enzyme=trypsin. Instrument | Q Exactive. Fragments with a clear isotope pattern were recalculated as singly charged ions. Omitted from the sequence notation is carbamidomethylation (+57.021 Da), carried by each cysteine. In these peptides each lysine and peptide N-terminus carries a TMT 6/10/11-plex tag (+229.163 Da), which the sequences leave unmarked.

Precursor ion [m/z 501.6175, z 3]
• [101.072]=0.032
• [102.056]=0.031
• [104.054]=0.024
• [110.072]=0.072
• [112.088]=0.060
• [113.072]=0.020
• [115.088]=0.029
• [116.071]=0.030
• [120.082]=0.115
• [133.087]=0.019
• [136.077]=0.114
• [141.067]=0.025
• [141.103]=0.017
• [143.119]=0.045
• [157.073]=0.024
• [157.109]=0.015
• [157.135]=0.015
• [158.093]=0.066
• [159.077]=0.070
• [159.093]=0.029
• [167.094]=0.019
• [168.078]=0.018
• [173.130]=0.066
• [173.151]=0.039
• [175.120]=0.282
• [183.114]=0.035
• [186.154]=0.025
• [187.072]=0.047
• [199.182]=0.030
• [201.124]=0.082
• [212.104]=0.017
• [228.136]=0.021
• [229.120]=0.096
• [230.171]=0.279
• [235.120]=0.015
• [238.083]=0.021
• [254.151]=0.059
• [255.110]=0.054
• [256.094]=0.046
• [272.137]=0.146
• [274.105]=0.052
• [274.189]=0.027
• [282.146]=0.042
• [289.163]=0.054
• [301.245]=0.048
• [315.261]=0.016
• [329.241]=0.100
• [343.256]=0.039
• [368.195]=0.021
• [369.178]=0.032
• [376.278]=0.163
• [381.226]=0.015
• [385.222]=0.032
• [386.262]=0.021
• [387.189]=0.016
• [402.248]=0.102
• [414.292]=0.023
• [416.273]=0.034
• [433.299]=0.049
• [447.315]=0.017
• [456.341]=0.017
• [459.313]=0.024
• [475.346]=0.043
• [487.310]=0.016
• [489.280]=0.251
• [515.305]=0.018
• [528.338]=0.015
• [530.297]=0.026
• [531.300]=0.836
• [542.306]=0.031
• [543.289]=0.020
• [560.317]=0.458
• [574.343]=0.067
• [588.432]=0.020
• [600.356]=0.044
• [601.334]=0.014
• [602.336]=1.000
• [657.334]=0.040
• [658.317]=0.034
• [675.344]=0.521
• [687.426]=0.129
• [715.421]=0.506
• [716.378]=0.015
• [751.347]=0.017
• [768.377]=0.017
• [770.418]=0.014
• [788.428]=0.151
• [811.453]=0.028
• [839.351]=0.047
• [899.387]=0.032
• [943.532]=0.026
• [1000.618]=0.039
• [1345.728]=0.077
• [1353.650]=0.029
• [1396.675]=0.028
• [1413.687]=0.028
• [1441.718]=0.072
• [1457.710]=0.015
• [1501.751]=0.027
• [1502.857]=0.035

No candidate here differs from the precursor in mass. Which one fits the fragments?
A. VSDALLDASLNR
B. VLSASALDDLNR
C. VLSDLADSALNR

Candidate A.

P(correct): 0.99
Annotation:
Imm-R-NH3: 112.088
int(AS-H2O): 141.067
y1-H2O: 157.109
y1-NH3: 158.093
int(AS): 159.077
int(SL-CO): 173.130
y1: 175.120
int(SL-H2O): 183.114
int(DA): 187.072
int(SL): 201.124
int(LN): 228.136
int(LD): 229.120
whole tag: 230.171
int(SDA-H2O): 256.094
y2-NH3: 272.137
int(SDA): 274.105
y2: 289.163
a1: 301.245
b1: 329.241
y3-NH3: 385.222
int(SDAL): 387.189
y3: 402.248
b2: 416.273
y4: 489.280
b3: 531.300
y5-H2O: 542.306
y5-NH3: 543.289
y5: 560.317
a4: 574.343
b4: 602.336
y6-H2O: 657.334
y6-NH3: 658.317
y6: 675.344
a5: 687.426
b5: 715.421
y7-H2O: 770.418
y7: 788.428
b7: 943.532